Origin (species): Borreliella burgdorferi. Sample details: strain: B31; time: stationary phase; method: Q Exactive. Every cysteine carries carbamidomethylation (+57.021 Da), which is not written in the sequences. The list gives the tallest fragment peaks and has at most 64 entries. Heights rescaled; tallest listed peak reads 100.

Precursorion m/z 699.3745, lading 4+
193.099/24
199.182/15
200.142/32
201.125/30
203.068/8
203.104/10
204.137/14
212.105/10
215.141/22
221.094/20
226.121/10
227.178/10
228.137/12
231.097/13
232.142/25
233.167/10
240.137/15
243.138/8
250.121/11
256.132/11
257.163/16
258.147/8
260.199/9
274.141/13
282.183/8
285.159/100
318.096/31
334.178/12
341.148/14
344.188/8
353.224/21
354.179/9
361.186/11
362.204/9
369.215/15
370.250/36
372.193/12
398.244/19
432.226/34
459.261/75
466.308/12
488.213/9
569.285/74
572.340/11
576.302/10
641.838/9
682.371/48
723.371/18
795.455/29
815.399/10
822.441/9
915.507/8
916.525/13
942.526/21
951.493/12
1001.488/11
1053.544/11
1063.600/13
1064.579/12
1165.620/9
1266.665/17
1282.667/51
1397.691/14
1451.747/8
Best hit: no reliable match
Observed mass: 2793.469 Da